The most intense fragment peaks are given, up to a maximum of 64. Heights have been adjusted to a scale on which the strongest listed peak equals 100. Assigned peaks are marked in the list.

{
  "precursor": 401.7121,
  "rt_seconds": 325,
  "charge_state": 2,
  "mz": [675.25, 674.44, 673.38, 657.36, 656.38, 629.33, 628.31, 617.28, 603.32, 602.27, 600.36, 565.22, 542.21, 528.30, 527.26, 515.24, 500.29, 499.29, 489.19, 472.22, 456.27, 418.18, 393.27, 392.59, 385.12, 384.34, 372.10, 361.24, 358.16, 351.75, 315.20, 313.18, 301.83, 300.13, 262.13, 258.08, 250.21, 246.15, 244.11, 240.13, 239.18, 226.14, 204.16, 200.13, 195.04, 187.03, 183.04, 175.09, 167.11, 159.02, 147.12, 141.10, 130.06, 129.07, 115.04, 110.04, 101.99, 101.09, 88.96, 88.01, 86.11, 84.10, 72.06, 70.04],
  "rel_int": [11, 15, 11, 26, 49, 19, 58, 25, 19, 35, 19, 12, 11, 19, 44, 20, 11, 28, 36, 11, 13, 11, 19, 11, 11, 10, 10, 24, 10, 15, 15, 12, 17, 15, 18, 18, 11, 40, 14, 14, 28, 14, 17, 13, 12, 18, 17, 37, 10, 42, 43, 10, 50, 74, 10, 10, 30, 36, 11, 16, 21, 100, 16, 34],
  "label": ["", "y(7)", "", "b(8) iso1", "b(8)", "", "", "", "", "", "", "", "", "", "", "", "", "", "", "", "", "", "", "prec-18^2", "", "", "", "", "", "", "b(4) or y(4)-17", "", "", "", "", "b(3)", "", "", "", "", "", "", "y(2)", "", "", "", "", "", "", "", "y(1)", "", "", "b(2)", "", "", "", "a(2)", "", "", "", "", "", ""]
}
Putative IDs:
1) AGEGRGAGK [85%]
Mods: none
Precursor error: +0.4 ppm
Explained intensity: 21%
Cleavages seen: 4 of 8
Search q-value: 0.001
Protein match: Ubiquitin carboxyl-terminal hydrolase 31 (USP31, Q70CQ4)
Neutral mass: 801.410 Da

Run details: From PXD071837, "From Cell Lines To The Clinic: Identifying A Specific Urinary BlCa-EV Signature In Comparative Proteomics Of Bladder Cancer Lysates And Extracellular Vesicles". Derived from Homo sapiens. Digestion was done with trypsin. Precursors were fragmented using HCD; instrument: Orbitrap Eclipse. Fragments were measured at unit resolution, so match them within 0.5 m/z.